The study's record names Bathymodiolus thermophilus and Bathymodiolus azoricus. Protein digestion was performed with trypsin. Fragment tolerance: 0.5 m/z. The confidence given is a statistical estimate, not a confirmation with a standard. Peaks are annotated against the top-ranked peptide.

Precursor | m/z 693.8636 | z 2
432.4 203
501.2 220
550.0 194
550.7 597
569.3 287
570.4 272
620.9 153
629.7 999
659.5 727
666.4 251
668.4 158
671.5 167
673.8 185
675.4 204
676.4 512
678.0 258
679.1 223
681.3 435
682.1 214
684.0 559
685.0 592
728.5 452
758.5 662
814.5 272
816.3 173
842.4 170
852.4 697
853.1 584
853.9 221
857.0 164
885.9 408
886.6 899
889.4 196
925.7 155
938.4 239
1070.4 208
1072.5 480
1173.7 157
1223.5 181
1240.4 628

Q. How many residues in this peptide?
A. The peptide has 12 residues.

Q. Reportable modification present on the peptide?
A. The answer is no.

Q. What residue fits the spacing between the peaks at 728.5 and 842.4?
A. The separation is 113.9, consistent with asparagine (N) at residue mass 114.0.

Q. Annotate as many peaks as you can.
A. 432.4 y4 | 659.5 y6 +NL | 758.5 y7 +V | 886.6 y8 +Q | 1072.5 y9 +W | 501.2 b4 | 728.5 b6 +QV | 842.4 b7 +N | 1070.4 b9 +LD | 1240.4 b11 +GI | 938.4 b8-NH3 | 1223.5 b11-NH3 | 814.5 a7 | 685.0 parent-H2O++

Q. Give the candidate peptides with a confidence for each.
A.
- GAWWQVNLDGIK (almost certain, 99%)

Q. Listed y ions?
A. y4, y6, y7, y8 and y9.